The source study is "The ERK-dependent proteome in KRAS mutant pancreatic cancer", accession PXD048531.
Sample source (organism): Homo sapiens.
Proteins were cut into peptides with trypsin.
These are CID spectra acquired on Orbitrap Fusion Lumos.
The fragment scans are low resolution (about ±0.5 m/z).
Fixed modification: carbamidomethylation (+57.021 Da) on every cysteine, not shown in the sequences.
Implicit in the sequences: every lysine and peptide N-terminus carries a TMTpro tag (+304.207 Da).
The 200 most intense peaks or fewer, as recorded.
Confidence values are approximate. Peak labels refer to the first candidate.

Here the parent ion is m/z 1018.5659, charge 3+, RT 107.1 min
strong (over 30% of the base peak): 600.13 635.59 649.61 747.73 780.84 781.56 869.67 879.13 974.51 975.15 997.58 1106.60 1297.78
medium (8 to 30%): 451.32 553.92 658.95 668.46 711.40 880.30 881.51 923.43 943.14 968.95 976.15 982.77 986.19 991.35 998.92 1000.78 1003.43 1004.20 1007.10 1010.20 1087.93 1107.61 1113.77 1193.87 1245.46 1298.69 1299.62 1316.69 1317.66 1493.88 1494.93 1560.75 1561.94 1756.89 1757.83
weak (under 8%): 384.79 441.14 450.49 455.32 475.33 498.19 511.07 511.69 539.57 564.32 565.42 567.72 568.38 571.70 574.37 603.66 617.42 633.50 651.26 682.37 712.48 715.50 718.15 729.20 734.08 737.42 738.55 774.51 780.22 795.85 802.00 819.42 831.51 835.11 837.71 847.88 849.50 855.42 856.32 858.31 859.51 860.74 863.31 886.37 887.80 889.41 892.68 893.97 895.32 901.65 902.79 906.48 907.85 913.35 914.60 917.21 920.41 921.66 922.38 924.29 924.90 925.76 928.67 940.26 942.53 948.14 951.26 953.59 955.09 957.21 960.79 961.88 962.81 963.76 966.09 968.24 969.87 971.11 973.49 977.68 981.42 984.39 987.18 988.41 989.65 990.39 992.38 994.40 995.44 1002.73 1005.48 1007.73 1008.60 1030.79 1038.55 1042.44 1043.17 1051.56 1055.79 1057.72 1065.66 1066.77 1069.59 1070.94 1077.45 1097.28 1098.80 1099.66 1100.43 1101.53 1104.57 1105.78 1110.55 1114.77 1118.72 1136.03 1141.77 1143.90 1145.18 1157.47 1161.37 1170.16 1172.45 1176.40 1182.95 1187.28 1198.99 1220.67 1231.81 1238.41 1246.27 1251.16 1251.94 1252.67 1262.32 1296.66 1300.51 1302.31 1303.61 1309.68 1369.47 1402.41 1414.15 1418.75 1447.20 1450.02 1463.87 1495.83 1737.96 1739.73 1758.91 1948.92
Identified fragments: 451.32 y_1 | 475.33 b_2 | 553.92 y_7++ | 574.37 b_3 | 600.13 b_9++ | 649.61 b_10++ | 658.95 y_9++ | 668.46 y_3 | 711.40 b_4 | 712.48 b_4 13C | 747.73 b_12++ | 780.84 y_11++ | 869.67 b_14++ | 879.13 y_13++ | 974.51 b_16++ | 1087.93 b_18++ | 1106.60 y_7 | 1107.61 y_7 13C | 1193.87 b_20++ | 1297.78 b_10 | 1316.69 y_9 | 1493.88 b_12 | 1494.93 b_12 13C | 1560.75 y_11 | 1561.94 y_11 13C | 1737.96 b_14 | 1756.89 y_13 | 1757.83 y_13 13C
Peptide matches:
#1 AVVHGILM(+15.99)GVPVPFPIPEPDGCK	firm, 99%
Mods: oxidation on M8
Calculated monoisotopic mass: 3052.6739 Da
Intensity explained: 41%
Source protein: NPC intracellular cholesterol transporter 2 (NPC2, P61916)
Observed mass: 3052.676 Da
Residues the ladder does not order: A1-V2, G5-G9, P11-V12, P13-F14, P15-I16, P17-E18, P19-D20, G21-C22